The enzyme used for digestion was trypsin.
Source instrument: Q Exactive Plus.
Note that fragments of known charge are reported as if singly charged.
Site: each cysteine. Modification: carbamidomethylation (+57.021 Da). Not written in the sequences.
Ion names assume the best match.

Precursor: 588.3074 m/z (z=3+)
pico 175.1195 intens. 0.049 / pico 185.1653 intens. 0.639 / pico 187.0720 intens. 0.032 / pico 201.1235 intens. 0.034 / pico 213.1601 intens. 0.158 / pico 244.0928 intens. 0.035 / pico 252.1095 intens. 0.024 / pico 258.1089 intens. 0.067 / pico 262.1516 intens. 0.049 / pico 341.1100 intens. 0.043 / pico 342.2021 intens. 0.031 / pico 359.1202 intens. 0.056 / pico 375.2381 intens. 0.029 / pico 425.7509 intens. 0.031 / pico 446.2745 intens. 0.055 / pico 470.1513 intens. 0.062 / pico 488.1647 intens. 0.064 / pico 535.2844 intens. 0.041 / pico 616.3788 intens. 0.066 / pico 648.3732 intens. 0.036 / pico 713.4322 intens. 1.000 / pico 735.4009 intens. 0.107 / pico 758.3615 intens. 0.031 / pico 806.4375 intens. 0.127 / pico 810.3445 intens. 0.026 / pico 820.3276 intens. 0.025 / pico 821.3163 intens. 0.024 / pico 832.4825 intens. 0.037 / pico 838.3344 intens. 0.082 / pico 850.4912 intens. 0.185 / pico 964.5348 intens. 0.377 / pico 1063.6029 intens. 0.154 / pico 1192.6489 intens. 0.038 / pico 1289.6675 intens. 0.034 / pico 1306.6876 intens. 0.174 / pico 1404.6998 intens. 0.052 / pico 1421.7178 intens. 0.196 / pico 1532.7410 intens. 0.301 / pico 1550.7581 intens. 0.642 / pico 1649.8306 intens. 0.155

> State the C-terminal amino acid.
Arginine, R.

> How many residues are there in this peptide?
The peptide is 16 residues long.

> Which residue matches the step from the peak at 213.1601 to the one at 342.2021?
Between the peaks lies a gap of 129.0420, matching glutamate (E), for which the residue mass is 129.0426.

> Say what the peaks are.
y1 (175.1195); y2 (262.1516); y3 (375.2381); y4 (446.2745); y6 (616.3788); y7 (713.4322); y8 (850.4912); y8(2+) (425.7509); y9 (964.5348); y10 (1063.6029); y11 (1192.6489); y12 (1306.6876); y13 (1421.7178); y14 (1550.7581); y15 (1649.8306); b2 (213.1601); b3 (342.2021); y8-H2O (832.4825); y12-NH3 (1289.6675); y13-NH3 (1404.6998); y14-H2O (1532.7410); a2 (185.1653); internal-IS (201.1235); internal-NE (244.0928); internal-NH (252.1095); internal-EDN-H2O (341.1100); internal-EDN (359.1202); internal-EDNE (488.1647)

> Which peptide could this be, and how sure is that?
1. LVEDNEVNHPGLAISR (confident)

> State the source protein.
Gfo/Idh/MocA family oxidoreductase (HWQ14_08135, A0A7H8UCR8), residues 289 to 304; number of other genes with the same peptide: 2.